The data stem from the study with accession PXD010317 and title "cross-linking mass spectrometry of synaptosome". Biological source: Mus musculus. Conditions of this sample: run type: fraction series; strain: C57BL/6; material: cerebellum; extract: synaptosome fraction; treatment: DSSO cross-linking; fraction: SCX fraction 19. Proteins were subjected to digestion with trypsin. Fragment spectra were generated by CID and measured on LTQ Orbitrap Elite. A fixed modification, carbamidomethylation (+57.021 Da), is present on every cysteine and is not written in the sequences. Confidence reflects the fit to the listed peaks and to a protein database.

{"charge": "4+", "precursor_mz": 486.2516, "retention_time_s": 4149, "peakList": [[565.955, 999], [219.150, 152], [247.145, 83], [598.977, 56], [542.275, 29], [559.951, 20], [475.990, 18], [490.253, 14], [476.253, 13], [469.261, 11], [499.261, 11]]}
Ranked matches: {"FVAENSRDVLVDHEGVR": "90%"}
Modifications: none
Chemical formula: C83H132N26O28
Error: +3.5 ppm
Intensity explained: 95%
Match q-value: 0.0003
Stretches of unproven order: N5-R17
Identified fragments:
219.150,a2+
247.145,b2+
499.261,y13+++
542.275,y14+++
565.955,y15+++
598.977,y16+++